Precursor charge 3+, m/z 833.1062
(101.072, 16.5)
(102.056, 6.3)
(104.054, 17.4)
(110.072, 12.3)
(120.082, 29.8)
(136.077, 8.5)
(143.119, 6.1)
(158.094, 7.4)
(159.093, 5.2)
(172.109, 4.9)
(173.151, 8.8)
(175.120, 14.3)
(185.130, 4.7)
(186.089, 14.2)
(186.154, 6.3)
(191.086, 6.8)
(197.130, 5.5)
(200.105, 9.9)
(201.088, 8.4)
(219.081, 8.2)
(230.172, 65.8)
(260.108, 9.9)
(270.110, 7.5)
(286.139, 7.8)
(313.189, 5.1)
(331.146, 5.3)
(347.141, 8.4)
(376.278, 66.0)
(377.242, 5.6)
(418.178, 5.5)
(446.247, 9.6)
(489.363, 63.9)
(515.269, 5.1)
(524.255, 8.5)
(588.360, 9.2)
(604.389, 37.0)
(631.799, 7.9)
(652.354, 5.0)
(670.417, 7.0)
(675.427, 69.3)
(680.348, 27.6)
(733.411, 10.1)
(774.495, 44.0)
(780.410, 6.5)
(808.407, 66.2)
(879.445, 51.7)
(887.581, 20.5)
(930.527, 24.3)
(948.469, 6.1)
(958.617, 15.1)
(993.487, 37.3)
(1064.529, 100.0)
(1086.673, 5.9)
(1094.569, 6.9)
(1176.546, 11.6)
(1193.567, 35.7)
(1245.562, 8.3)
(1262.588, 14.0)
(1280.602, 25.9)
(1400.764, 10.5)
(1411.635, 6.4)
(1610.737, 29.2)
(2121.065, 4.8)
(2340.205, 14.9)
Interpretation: [+229.1629]-SESFQANAESMQALVADLK[+229.1629] (prob. 0.99)
Mods: a TMT 6/10/11-plex tag on the N-terminus and a TMT 6/10/11-plex tag on K19
Formula: C102[13C]8H179N25[15N]2O36S
Theoretical neutral mass: 2496.2936 Da
Bonds covered: 16 of 18
Protein: Carboxyltransferase (H16_A0177, Q0KF92)
Location: 12-30
Fragment assignments:
(101.072, 16.5) [Q immonium]
(102.056, 6.3) [E immonium]
(104.054, 17.4) [M immonium]
(110.072, 12.3) [none]
(120.082, 29.8) [F immonium]
(136.077, 8.5) [none]
(143.119, 6.1) [none]
(158.094, 7.4) [AN-CO internal]
(159.093, 5.2) [none]
(172.109, 4.9) [QA-CO internal]
(173.151, 8.8) [none]
(175.120, 14.3) [none]
(185.130, 4.7) [AL internal]
(186.089, 14.2) [AN internal]
(186.154, 6.3) [none]
(191.086, 6.8) [SM-CO internal]
(197.130, 5.5) [none]
(200.105, 9.9) [QA internal]
(201.088, 8.4) [AE internal]
(219.081, 8.2) [SM internal]
(230.172, 65.8) [cleaved tag]
(260.108, 9.9) [MQ internal]
(270.110, 7.5) [none]
(286.139, 7.8) [VAD internal]
(313.189, 5.1) [QAL internal]
(331.146, 5.3) [MQA internal]
(347.141, 8.4) [SMQ internal]
(376.278, 66.0) [y1]
(377.242, 5.6) [none]
(418.178, 5.5) [SMQA internal]
(446.247, 9.6) [b2]
(489.363, 63.9) [y2]
(515.269, 5.1) [b3-H2O]
(524.255, 8.5) [none]
(588.360, 9.2) [none]
(604.389, 37.0) [y3]
(631.799, 7.9) [none]
(652.354, 5.0) [a4]
(670.417, 7.0) [none]
(675.427, 69.3) [y4]
(680.348, 27.6) [b4]
(733.411, 10.1) [none]
(774.495, 44.0) [y5]
(780.410, 6.5) [a5]
(808.407, 66.2) [b5]
(879.445, 51.7) [b6]
(887.581, 20.5) [y6]
(930.527, 24.3) [none]
(948.469, 6.1) [none]
(958.617, 15.1) [y7]
(993.487, 37.3) [b7]
(1064.529, 100.0) [b8]
(1086.673, 5.9) [y8]
(1094.569, 6.9) [none]
(1176.546, 11.6) [b9-NH3]
(1193.567, 35.7) [b9]
(1245.562, 8.3) [none]
(1262.588, 14.0) [b10-H2O]
(1280.602, 25.9) [b10]
(1400.764, 10.5) [none]
(1411.635, 6.4) [b11]
(1610.737, 29.2) [b13]
(2121.065, 4.8) [none]
(2340.205, 14.9) [none]

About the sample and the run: The biological source of the sample is Cupriavidus necator H16. Recorded for this sample: strain: H16; material: cells. The proteins underwent trypsin digestion. MS instrument: Q Exactive. Peaks come from MaxQuant's processed lists, in which most multiply charged fragments are given as 1+.